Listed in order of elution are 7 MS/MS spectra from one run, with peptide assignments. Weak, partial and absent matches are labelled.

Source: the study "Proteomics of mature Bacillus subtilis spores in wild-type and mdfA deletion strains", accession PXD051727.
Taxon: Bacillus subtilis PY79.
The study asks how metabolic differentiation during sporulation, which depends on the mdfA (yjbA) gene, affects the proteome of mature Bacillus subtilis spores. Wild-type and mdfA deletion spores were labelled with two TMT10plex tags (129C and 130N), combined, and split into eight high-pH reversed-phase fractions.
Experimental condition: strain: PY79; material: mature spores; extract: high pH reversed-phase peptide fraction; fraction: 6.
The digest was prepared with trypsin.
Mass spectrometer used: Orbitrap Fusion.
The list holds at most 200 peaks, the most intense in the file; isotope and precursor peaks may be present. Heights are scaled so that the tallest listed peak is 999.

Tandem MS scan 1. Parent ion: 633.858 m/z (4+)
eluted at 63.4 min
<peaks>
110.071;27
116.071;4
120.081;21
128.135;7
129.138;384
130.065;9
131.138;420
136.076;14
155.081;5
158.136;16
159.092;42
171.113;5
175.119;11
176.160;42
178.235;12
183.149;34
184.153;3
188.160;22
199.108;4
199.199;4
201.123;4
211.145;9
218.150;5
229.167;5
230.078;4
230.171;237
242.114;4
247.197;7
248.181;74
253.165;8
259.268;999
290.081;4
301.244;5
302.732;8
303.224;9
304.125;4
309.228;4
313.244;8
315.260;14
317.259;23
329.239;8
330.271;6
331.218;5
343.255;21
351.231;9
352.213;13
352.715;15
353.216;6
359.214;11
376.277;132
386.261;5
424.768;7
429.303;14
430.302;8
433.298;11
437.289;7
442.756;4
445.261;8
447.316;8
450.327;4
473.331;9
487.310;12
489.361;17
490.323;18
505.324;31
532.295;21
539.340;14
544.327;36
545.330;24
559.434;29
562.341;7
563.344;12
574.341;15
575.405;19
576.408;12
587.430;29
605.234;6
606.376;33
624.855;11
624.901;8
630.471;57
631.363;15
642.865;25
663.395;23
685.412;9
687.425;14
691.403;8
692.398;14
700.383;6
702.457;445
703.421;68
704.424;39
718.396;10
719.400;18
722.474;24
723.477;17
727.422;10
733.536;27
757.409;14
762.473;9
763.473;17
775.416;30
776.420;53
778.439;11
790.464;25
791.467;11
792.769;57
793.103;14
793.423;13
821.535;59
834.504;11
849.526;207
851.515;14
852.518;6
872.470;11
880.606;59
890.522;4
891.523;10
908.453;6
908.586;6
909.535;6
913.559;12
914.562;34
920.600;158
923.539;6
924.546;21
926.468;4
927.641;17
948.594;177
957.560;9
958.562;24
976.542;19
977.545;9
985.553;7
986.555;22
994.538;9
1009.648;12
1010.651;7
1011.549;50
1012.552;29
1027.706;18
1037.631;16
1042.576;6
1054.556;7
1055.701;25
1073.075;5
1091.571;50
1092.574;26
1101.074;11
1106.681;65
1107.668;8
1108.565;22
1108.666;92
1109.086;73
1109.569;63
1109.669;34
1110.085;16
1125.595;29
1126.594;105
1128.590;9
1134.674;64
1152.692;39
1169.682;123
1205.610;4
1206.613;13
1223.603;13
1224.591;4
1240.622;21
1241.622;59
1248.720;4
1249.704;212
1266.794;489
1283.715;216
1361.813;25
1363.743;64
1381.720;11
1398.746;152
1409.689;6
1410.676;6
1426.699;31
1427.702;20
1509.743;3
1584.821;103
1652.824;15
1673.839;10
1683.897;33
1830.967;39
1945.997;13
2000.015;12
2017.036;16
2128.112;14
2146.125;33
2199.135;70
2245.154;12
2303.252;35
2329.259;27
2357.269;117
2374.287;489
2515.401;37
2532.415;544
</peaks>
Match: [TMT6plex]-K[TMT6plex]DFVWN[Deamidated]NC[Carbamidomethyl]EFK[TMT6plex]K[TMT6plex] - probable, 90% or [TMT6plex]-K[TMT6plex]DFVWNN[Deamidated]C[Carbamidomethyl]EFK[TMT6plex]K[TMT6plex] - outside chance, 10%
Molecular formula: C106[13C]16H186N22[15N]4O29S
Bonds covered: 11 of 11
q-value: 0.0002
Protein match: Fatty-acid peroxygenase (cypC, O31440)
Fragment ions (top candidate):
- imm(F), 120.081
- reporter, 128.135
- reporter, 129.138
- reporter, 131.138
- imm(W), 159.092
- tag ion, 230.171
- y1, 376.277
- y4^2, 505.324
- a1, 559.434
- b1, 587.430
- b2, 702.457
- y2, 733.536
- a3, 821.535
- b3, 849.526
- y3, 880.606
- a4, 920.600
- b4, 948.594
- y4, 1009.648
- y4 M+1, 1010.651
- a5, 1106.681
- b5, 1134.674
- y5, 1169.682
- b6, 1249.704
- y6, 1283.715
- b7, 1363.743
- y7-NH3, 1381.720
- y7, 1398.746
- y8, 1584.821
- b9, 1652.824
- y9, 1683.897
- y10, 1830.967
- y11, 1945.997
- precursor, 2532.415

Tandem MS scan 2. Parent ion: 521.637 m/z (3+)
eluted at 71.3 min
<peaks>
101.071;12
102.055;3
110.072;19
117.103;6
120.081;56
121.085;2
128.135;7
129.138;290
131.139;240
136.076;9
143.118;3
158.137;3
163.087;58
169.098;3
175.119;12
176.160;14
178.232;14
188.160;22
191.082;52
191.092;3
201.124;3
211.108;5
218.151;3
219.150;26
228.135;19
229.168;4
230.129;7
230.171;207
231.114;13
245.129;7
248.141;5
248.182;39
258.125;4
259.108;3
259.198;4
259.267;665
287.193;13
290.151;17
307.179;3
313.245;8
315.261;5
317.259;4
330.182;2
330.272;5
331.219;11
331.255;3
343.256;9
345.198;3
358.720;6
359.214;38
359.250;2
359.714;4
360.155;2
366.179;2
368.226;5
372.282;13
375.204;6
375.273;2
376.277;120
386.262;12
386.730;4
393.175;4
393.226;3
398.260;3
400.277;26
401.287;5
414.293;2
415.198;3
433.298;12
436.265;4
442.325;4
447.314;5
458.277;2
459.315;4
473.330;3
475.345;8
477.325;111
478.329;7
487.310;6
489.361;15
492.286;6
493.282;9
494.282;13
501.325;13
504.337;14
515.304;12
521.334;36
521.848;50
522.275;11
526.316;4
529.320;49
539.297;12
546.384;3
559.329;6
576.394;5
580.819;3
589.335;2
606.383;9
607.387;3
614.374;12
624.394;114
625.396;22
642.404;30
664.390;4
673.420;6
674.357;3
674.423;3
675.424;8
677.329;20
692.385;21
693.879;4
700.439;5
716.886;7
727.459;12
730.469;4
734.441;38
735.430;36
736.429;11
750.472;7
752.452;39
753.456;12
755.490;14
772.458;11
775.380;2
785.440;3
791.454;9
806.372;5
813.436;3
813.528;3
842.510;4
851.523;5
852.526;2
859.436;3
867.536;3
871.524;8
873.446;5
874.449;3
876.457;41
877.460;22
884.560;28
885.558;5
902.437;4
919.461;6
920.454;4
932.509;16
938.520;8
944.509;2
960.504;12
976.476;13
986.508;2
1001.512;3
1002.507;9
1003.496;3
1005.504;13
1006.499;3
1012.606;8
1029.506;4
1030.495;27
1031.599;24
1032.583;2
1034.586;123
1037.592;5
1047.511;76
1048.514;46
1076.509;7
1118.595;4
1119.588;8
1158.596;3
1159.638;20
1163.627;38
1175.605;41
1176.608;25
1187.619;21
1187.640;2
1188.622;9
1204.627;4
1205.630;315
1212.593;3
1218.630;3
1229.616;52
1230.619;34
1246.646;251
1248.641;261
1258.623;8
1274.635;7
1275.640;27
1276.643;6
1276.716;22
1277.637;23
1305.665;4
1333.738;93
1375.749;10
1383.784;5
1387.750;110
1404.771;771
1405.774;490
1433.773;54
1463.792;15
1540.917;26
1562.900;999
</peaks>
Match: unidentified

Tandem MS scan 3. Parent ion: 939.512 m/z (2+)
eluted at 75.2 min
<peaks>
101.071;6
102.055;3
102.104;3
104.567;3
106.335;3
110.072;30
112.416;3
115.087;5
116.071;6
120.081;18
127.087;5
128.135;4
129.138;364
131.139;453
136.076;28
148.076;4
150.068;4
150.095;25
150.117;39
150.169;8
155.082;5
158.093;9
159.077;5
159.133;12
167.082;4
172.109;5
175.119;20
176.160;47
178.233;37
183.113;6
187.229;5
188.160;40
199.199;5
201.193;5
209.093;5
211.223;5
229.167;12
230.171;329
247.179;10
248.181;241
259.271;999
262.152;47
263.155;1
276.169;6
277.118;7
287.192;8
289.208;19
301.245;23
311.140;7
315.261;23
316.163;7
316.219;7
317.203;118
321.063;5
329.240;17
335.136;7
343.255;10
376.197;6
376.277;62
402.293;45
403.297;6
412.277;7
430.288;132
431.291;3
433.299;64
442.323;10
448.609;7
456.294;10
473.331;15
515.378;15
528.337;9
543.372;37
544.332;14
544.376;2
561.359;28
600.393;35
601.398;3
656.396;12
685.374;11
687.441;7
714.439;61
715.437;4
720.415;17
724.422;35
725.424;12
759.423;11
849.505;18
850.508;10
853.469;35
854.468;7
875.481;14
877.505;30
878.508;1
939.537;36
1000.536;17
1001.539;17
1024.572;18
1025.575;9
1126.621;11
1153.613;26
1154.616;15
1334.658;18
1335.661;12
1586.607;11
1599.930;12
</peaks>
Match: [TMT6plex]-SLIGNYFEYQGK[TMT6plex] via the M+1 peak - secure, 99%
Molecular formula: C82[13C]8H135N17[15N]2O24
Bonds covered: 11 of 11
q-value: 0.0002
Protein match: tRNA hydroxylation protein P2 (trhP2, O32035)
Fragment ions:
- imm(Q), 101.071
- imm(E), 102.055
- imm(F), 120.081
- reporter, 128.135
- reporter, 129.138
- reporter, 131.139
- imm(Y), 136.076
- tag ion, 230.171
- a1, 289.208
- b1, 317.203
- internal GNY, 335.136
- y1, 376.277
- a2, 402.293
- a2 M+1, 403.297
- b2-H2O, 412.277
- b2, 430.288
- b2 M+1, 431.291
- y2, 433.299
- a3, 515.378
- b3, 543.372
- y3-NH3, 544.332
- b3 M+1, 544.376
- y3, 561.359
- b4, 600.393
- b4 M+1, 601.398
- b5, 714.439
- b5 M+1, 715.437
- y4, 724.422
- y4 M+1, 725.424
- a6, 849.505
- a6 M+1, 850.508
- y5, 853.469
- y5 M+1, 854.468
- b6, 877.505
- b6 M+1, 878.508
- y6, 1000.536
- y6 M+1, 1001.539
- b7, 1024.572
- b7 M+1, 1025.575
- b8, 1153.613
- b8 M+1, 1154.616
- y9, 1334.658
- y9 M+1, 1335.661

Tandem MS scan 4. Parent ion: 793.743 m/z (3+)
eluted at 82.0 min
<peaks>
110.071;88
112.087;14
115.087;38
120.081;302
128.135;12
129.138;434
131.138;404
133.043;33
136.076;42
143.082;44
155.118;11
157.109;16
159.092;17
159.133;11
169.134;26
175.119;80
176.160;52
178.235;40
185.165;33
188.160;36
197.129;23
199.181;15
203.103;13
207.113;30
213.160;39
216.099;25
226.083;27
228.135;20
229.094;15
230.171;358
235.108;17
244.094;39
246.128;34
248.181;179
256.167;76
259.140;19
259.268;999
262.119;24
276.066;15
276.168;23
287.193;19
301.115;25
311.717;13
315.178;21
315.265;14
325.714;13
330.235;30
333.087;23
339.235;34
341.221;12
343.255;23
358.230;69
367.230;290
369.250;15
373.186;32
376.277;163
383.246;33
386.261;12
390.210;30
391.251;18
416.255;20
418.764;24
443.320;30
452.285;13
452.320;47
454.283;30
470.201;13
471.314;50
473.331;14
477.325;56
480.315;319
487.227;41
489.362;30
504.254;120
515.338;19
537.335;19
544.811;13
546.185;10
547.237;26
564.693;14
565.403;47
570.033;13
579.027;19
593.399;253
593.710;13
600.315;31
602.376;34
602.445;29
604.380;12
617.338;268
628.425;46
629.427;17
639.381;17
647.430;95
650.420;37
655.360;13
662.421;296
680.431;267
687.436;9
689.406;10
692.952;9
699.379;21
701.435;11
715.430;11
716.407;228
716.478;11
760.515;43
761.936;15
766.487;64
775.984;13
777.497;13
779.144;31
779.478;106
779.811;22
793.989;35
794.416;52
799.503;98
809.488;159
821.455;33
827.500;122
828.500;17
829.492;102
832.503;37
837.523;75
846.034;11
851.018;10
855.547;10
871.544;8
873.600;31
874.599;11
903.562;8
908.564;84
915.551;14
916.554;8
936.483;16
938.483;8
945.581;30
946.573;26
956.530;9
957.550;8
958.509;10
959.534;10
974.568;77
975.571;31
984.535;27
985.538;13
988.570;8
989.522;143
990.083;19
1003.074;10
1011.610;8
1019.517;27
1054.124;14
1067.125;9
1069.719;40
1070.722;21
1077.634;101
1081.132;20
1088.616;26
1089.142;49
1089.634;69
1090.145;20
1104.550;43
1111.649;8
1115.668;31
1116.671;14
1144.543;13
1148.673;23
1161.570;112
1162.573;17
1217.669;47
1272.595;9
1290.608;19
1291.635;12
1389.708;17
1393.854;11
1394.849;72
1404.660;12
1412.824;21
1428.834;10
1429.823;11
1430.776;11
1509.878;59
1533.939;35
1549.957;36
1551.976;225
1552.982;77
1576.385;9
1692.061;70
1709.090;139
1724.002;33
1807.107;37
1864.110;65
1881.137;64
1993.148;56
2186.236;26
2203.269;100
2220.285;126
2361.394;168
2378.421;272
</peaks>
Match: [TMT6plex]-HIISFFNEGDC[Carbamidomethyl]LVLNNTR via the M+1 peak - secure, 99%
Molecular formula: C102[13C]4H165N28[15N]O31S
Bonds covered: 17 of 17
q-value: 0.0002
Protein match: S-adenosylmethionine:tRNA ribosyltransferase-isomerase (queA, O32054)
Fragment ions:
- imm(H), 110.071
- imm(R-NH3), 112.087
- imm(F), 120.081
- reporter, 128.135
- reporter, 129.138
- reporter, 131.138
- imm(C(cam)), 133.043
- y1-H2O, 157.109
- y1, 175.119
- tag ion, 230.171
- y2-NH3, 259.140
- y2, 276.168
- internal NEG, 301.115
- internal GDC[Carbamidomethyl], 333.087
- a1, 339.235
- b1, 367.230
- y3-NH3, 373.186
- y3, 390.210
- a2, 452.320
- b2, 480.315
- y4-NH3, 487.227
- y4, 504.254
- b7^2, 544.811
- a3, 565.403
- b3, 593.399
- y5-NH3, 600.315
- y5, 617.338
- b4-H2O, 662.421
- b4, 680.431
- y6-NH3, 699.379
- y6, 716.407
- a5, 799.503
- b5-H2O, 809.488
- b5, 827.500
- b5 M+1, 828.500
- y7, 829.492
- a6, 946.573
- b6, 974.568
- b6 M+1, 975.571
- y8, 989.522
- b7, 1088.616
- y9, 1104.550
- y10-NH3, 1144.543
- y10, 1161.570
- y10 M+1, 1162.573
- y11-H2O, 1272.595
- y11, 1290.608
- b10, 1389.708
- y12, 1404.660

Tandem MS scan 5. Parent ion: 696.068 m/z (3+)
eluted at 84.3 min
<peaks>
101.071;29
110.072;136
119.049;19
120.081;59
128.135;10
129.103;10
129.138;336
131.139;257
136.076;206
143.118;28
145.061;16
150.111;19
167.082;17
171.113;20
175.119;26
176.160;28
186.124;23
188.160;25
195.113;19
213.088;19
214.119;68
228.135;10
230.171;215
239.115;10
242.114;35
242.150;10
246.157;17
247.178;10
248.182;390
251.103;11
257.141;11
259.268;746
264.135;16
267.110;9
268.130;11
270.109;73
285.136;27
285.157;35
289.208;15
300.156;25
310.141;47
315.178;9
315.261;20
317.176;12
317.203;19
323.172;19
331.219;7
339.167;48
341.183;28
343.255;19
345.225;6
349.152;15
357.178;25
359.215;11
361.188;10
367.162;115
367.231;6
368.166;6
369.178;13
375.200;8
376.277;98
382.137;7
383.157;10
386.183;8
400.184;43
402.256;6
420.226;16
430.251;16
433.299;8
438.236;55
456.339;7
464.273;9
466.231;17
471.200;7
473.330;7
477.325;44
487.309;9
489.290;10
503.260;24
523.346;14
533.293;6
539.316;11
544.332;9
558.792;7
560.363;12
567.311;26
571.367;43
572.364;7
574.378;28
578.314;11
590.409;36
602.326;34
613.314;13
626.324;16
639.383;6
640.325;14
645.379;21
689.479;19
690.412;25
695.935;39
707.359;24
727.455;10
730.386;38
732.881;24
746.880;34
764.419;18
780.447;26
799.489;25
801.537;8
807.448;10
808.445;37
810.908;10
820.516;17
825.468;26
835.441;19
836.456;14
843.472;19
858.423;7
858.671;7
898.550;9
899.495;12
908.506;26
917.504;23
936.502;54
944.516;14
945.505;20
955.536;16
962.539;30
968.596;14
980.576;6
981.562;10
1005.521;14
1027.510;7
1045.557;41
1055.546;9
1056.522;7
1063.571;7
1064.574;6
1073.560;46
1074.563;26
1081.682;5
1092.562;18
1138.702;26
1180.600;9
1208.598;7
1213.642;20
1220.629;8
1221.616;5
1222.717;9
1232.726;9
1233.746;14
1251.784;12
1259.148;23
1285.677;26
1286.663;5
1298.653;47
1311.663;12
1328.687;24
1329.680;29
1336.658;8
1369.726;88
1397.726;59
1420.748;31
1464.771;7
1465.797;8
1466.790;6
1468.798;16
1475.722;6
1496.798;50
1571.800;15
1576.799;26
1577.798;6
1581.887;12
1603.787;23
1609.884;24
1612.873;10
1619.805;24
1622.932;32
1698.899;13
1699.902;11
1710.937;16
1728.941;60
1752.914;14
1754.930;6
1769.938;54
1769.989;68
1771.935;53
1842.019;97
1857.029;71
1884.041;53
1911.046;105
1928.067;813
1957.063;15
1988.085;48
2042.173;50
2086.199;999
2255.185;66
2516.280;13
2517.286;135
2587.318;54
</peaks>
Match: not identified

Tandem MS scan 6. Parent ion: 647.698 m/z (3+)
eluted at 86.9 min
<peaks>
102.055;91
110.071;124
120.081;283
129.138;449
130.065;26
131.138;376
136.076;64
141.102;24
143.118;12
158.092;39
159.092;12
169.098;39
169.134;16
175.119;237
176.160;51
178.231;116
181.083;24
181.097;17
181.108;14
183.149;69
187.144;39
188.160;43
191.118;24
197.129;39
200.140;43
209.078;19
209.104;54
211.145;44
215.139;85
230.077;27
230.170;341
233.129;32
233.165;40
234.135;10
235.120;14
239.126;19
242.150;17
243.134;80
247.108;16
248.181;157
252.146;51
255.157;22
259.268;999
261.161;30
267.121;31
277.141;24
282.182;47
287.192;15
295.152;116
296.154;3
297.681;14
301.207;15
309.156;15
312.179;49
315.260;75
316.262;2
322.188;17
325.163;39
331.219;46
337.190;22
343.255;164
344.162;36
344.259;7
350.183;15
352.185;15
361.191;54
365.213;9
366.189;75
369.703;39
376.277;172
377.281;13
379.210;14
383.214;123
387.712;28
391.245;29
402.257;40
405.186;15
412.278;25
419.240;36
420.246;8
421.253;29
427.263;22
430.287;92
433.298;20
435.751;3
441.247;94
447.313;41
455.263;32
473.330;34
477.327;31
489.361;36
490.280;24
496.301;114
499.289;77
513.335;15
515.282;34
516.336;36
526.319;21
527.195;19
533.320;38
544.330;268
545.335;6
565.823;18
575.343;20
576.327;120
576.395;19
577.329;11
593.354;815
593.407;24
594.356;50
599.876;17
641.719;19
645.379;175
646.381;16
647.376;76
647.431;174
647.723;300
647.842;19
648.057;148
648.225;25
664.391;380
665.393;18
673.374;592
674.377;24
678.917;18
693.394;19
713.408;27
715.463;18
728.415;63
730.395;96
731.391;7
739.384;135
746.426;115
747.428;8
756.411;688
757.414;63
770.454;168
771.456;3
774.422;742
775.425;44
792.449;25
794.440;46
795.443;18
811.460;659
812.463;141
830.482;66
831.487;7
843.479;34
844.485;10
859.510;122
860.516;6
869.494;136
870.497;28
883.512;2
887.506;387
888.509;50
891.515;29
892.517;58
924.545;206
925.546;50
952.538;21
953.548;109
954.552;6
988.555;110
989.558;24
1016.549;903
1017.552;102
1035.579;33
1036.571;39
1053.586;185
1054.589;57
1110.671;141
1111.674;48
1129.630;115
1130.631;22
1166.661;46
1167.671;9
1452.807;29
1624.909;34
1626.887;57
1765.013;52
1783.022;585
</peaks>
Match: [TMT6plex]-ISNETLEIFAPLAHR via the M+1 peak - secure, 99%
Molecular formula: C85[13C]4H143N22[15N]O25
Bonds covered: 14 of 14
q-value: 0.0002
Protein match: GTP pyrophosphokinase (relA, O54408)
Fragment ions:
- imm(E), 102.055
- imm(H), 110.071
- imm(F), 120.081
- reporter, 129.138
- reporter, 131.138
- internal AP-CO, 141.102
- y1-NH3, 158.092
- internal AP, 169.098
- y1, 175.119
- internal AH-CO, 181.108
- internal PL-CO, 183.149
- internal TL-CO, 187.144
- internal TL-H2O, 197.129
- internal AH, 209.104
- internal PL, 211.145
- internal TL, 215.139
- tag ion, 230.170
- internal IF-CO, 233.165
- internal LE, 243.134
- internal IF, 261.161
- internal APL, 282.182
- y2-NH3, 295.152
- y2-NH3 M+1, 296.154
- y2, 312.179
- a1, 315.260
- a1 M+1, 316.262
- internal LAH, 322.188
- b1, 343.255
- b1 M+1, 344.259
- y3-NH3, 366.189
- y3, 383.214
- b2-H2O, 412.278
- internal PLAH, 419.240
- internal PLAH M+1, 420.246
- b2, 430.287
- y4, 496.301
- a3, 516.336
- b3-H2O, 526.319
- b3, 544.330
- b3 M+1, 545.335
- y5-NH3, 576.327
- y5-NH3 M+1, 577.329
- y5, 593.354
- y5 M+1, 594.356
- a4, 645.379
- a4 M+1, 646.381
- y6, 664.391
- y6 M+1, 665.393
- b4, 673.374
- b4 M+1, 674.377
- a5, 746.426
- a5 M+1, 747.428
- b5-H2O, 756.411
- b5-H2O M+1, 757.414
- b5, 774.422
- b5 M+1, 775.425
- y7-NH3, 794.440
- y7-NH3 M+1, 795.443
- y7, 811.460
- y7 M+1, 812.463
- a6, 859.510
- a6 M+1, 860.516
- b6-H2O, 869.494
- b6-H2O M+1, 870.497
- b6, 887.506
- b6 M+1, 888.509
- y8, 924.545
- y8 M+1, 925.546
- a7, 988.555
- a7 M+1, 989.558
- b7, 1016.549
- b7 M+1, 1017.552
- y9-H2O, 1035.579
- y9, 1053.586
- y9 M+1, 1054.589
- b8, 1129.630
- b8 M+1, 1130.631
- y10, 1166.661
- y10 M+1, 1167.671

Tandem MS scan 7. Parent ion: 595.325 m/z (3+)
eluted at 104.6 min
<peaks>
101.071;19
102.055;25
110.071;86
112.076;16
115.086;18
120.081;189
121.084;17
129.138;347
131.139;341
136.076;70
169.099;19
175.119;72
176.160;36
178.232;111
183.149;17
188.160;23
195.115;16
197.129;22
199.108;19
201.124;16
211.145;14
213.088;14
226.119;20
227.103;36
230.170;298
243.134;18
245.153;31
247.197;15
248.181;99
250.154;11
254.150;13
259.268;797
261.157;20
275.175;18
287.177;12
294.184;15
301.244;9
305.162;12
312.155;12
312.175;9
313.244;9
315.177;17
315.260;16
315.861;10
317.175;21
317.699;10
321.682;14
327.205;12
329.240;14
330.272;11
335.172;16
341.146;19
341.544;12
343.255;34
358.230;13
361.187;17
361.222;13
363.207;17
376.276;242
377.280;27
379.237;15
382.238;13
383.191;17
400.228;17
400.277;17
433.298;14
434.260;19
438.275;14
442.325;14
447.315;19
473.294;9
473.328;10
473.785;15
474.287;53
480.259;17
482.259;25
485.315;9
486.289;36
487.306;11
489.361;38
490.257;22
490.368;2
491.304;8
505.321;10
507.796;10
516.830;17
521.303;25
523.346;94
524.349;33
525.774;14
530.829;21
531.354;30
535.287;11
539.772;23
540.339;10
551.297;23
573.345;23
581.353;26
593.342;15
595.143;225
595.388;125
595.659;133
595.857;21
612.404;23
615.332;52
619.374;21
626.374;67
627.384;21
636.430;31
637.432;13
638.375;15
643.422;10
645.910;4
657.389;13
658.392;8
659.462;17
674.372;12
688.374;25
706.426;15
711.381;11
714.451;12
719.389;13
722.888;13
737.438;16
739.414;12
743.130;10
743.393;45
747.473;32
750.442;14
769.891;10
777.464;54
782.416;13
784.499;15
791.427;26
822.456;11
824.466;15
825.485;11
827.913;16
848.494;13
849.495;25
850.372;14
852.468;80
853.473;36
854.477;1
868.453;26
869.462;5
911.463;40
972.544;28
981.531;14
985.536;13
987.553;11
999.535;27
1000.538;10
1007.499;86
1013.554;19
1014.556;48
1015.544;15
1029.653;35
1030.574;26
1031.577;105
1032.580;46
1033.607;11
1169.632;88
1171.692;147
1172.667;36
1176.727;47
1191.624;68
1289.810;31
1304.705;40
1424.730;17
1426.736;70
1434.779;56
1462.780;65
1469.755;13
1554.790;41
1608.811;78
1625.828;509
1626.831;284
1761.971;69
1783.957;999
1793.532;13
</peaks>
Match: [TMT6plex]-QGAEQIEAILASFR and a sodium ion in place of a proton (+21.982 Da), position not fixed by the fragments - uncertain, 40%
Fragment ions:
- imm(Q), 101.071
- imm(E), 102.055
- imm(F), 120.081
- imm(F) M+1, 121.084
- reporter, 129.138
- reporter, 131.139
- y1, 175.119
- tag ion, 230.170
- y2-NH3, 305.162
- b1, 358.230
- y4, 480.259
- b3, 486.289
- y5, 593.342
- b4, 615.332
- y6, 706.426
- b5, 743.393
- y7, 777.464
- y8-NH3, 911.463
- b7, 1007.499
- y10, 1169.632
- b9, 1191.624
- b10, 1304.705
- y13, 1426.736
- a12, 1434.779
- b12, 1462.780
- precursor, 1783.957